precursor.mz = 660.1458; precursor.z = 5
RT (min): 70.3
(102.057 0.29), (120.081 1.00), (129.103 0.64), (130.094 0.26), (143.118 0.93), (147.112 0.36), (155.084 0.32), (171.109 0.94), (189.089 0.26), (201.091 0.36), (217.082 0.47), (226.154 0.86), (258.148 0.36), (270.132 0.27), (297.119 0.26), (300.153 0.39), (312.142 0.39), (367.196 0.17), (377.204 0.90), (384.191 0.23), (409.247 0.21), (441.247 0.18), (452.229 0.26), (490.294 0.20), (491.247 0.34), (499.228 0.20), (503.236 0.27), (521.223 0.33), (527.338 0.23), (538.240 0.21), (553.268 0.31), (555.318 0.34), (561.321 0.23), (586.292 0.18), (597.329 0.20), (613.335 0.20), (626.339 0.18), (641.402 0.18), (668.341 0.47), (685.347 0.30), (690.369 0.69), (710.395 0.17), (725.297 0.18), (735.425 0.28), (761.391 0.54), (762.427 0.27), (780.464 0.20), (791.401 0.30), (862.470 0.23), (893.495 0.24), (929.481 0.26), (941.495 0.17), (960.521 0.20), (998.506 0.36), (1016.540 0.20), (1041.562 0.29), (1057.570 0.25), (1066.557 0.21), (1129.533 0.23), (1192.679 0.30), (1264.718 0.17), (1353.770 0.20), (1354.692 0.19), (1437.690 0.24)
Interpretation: VAEPKPSKLELFNQALSEANNGPTAEAITEK
P(correct): 90%
Other possibilities: -
Theoretical neutral mass: 3295.6936 Da; Explained intensity: 40%; Bond coverage: 11 of 30; Protein match: Small ribosomal subunit protein bS16 (rpsP, Q8NNX3); Residues: 95-125; Organism: Corynebacterium glutamicum; Observed mass: 3295.693 Da
Peak identities:
mz,ion
120.081,F immonium
129.103,y1-H2O
143.118,a2
147.112,y1
171.109,b2
258.148,y2-H2O
300.153,b3
377.204,y3
490.294,y4
561.321,y5
690.369,y6
761.391,y7
941.495,y9-H2O
998.506,y10-H2O
1016.540,y10
1066.557,y30³⁺
1192.679,b11

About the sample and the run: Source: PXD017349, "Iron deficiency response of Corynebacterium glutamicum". The origin of the sample is Corynebacterium glutamicum ATCC 13032. The study examines how the soil bacterium Corynebacterium glutamicum adjusts its proteome to iron limitation during growth in glucose minimal medium. Wild-type cells were grown with regular (36 µM) or low (1 µM) iron in biological triplicates, with technical replicates, and harvested in late exponential phase. They were analysed by shotgun nanoLC-MS/MS and SWATH-MS quantification. Recorded for this sample: strain: ATCC 13032; genotype: wild type; material: cells; medium: glucose minimal medium; time: late exponential phase; treatment: regular iron; dose: 36 µM iron. Protein cleavage by trypsin. Which instrument? TripleTOF 6600.